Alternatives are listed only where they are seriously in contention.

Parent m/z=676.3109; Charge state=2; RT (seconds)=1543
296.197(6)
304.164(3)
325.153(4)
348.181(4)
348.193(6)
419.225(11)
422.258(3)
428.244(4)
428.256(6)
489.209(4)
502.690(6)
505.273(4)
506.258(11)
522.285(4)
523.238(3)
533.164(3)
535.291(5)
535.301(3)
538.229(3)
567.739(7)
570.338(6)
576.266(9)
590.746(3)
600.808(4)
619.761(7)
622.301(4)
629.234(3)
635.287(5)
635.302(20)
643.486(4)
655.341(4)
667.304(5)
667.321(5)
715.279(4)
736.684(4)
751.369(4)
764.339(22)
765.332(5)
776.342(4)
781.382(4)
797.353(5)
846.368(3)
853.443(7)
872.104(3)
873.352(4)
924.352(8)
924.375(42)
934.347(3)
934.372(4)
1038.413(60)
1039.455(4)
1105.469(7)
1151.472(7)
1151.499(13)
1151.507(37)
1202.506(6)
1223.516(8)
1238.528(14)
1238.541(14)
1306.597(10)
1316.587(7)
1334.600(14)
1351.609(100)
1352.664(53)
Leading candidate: ISLNC(+57.02)EESASNK
Probability: 99%
PTMs: carbamidomethylation on C5
Calculated mass: 1350.6085 Da
Error: -1.0 ppm
Bond coverage: 9 of 11
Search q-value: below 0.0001
Precursor neutral mass: 1350.607 Da
Labelled peaks:
- 296.197: b3-18
- 348.193: y3
- 419.225: y4
- 428.256: b4
- 506.258: y5
- 533.164: internal NC(+57.02)EE
- 567.739: y10-17^2+
- 619.761: y11^2+
- 635.302: y6
- 667.304: p-18^2+
- 764.339: y7
- 846.368: b7
- 924.375: y8
- 1038.413: y9
- 1151.499: y10
- 1238.528: y11
- 1351.609: p

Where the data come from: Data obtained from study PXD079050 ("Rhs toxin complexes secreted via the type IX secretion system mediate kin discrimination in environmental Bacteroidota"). Sample: Chryseobacterium nematophagum. Sample details: material: culture supernatant (secreted proteins); genotype: wild type; time: overnight culture; extract: TCA precipitation. Digestion: trypsin. MS/MS acquired on timsTOF HT.